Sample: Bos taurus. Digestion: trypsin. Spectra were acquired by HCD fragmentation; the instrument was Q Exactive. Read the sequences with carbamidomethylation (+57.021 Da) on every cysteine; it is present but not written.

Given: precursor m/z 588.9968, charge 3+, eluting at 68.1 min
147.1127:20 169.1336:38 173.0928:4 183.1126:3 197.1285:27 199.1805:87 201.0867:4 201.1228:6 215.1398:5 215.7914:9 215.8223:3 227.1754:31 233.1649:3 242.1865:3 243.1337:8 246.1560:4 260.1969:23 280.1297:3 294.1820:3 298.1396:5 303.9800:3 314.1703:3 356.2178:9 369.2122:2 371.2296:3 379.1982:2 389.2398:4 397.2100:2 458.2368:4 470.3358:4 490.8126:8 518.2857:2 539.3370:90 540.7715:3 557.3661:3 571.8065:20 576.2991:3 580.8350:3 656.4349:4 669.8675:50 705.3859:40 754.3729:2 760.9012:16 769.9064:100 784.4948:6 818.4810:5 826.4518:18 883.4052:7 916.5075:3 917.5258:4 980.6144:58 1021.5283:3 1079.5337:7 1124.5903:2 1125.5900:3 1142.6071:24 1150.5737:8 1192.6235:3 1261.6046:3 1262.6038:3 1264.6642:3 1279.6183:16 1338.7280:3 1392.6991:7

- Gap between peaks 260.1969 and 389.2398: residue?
  The gap is 129.0429, which matches glutamate (E), residue mass 129.0426.

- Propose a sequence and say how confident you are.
  IIEAPVPEREIEEIK (firm, 99%)

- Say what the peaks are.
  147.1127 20 y1
169.1336 38 ?
173.0928 4 internal-EA-CO
183.1126 3 ?
197.1285 27 ?
199.1805 87 a2
201.0867 4 internal-EA
201.1228 6 ?
215.1398 5 internal-IE-CO
215.7914 9 ?
215.8223 3 ?
227.1754 31 b2
233.1649 3 ?
242.1865 3 y2-H2O
243.1337 8 internal-IE
246.1560 4 ?
260.1969 23 y2
280.1297 3 internal-EAP-H2O
294.1820 3 ?
298.1396 5 internal-EAP
303.9800 3 ?
314.1703 3 internal-IEA
356.2178 9 b3
369.2122 2 ?
371.2296 3 y3-H2O
379.1982 2 ?
389.2398 4 y3
397.2100 2 internal-EAPV
458.2368 4 ?
470.3358 4 ?
490.8126 8 ?
518.2857 2 y4
539.3370 90 ?
540.7715 3 ?
557.3661 3 ?
571.8065 20 y9++
576.2991 3 ?
580.8350 3 ?
656.4349 4 ?
669.8675 50 y11++
705.3859 40 y12++
754.3729 2 internal-PEREIE
760.9012 16 y13-H2O++
769.9064 100 y13++
784.4948 6 ?
818.4810 5 ?
826.4518 18 y14++
883.4052 7 ?
916.5075 3 y7
917.5258 4 ?
980.6144 58 ?
1021.5283 3 ?
1079.5337 7 ?
1124.5903 2 y9-H2O
1125.5900 3 y9-H2O isotope
1142.6071 24 y9
1150.5737 8 ?
1192.6235 3 ?
1261.6046 3 ?
1262.6038 3 ?
1264.6642 3 ?
1279.6183 16 ?
1338.7280 3 y11
1392.6991 7 ?
Further peaks fit a co-eluting peptide: VPPVQVSPLIK (2+), giving b2 (197.1285), b3 (294.1820), y4 (470.3358), y5 (557.3661), y6 (656.4349), y7 (784.4948), y9 (980.6144)